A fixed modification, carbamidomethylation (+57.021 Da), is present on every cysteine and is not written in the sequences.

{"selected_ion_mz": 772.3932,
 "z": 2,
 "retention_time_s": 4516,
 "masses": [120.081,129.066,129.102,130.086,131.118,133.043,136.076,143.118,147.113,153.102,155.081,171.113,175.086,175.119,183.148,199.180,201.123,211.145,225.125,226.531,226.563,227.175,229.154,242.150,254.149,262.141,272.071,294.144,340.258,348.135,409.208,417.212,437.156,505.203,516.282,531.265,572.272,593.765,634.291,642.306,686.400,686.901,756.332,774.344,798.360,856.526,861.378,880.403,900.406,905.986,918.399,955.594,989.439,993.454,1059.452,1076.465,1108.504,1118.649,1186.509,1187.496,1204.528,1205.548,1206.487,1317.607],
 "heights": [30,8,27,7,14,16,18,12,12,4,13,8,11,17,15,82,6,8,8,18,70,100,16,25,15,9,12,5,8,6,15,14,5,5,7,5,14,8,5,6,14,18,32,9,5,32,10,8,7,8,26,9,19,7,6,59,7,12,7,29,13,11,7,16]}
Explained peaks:
- 120.081: imm(F)
- 129.066: AG internal
- 129.102: y(1)-H2O
- 130.086: y(1)-NH3
- 136.076: imm(Y)
- 147.113: y(1)
- 199.180: a(2)
- 227.175: b(2)
- 242.150: LQ internal
- 262.141: y(2)
- 340.258: b(3)
- 409.208: y(3)
- 572.272: y(4)
- 593.765: y(10)-H2O++
- 756.332: y(5)-H2O
- 774.344: y(5)
- 861.378: y(6)
- 918.399: y(7)
- 989.439: y(8)
- 1059.452: y(9)-NH3
- 1076.465: y(9)
- 1186.509: y(10)-H2O
- 1187.496: y(10)-NH3
- 1204.528: y(10)
- 1317.607: y(11)
ID: ILLQSAGSW[Oxidation]YFDK (good)
Mods: oxidation on W9 | Error: +0.0 ppm | Bonds covered: 11 of 12 | Protein: ABC-type sugar transport system, periplasmic component (Ferpe_1216, H9UCR1) | Residues: 196-208 | Measured neutral mass: 1542.772 Da | Residues whose order the peaks leave open: none

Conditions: Species: Fervidobacterium pennivorans DSM 9078. Conditions of this sample: strain: DSM 9078; genome: CP003260. The peptides come from proteins digested with trypsin. Note that the instrument was Orbitrap Exploris 480.